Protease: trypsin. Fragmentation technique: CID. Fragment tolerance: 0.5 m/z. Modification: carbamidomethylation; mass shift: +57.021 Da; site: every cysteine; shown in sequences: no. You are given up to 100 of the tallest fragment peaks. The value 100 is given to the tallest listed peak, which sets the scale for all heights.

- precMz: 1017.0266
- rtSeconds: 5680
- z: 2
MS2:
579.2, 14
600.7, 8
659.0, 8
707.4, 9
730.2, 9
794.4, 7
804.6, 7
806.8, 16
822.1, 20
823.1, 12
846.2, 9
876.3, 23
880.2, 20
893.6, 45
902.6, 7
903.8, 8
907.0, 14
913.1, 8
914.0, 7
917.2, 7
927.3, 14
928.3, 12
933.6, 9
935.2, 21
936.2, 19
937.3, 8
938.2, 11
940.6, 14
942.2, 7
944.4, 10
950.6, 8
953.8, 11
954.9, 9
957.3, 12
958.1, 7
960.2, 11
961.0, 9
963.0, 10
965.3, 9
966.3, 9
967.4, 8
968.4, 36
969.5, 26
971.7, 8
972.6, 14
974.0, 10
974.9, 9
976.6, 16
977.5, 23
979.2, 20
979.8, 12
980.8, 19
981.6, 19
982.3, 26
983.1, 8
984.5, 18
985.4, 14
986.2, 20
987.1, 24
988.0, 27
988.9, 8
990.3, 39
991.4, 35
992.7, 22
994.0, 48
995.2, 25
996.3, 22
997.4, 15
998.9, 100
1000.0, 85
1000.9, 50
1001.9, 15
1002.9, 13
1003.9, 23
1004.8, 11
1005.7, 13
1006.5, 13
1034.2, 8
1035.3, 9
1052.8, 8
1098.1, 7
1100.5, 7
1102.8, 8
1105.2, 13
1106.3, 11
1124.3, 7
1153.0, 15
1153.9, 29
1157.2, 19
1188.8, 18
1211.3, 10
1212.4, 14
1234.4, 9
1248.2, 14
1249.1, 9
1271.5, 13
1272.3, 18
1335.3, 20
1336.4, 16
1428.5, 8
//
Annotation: 579.2: y5, 822.1: y7 +DQ, 935.2: y8 +L, 1034.2: y9 +V, 1105.2: y10 +A, 1234.4: y11 +E, 1335.3: y12 +T, 902.6: y17++, 917.2: y8-H2O, 823.1: y7 M+1, 1106.3: y10 M+1, 1336.4: y12 M+1
Call: EVAGDLITEAVLDQVFGEK (strong, 90%)
Formula: C90H145N21O32 | Matched intensity: 9% | Cleavages seen: 8 of 18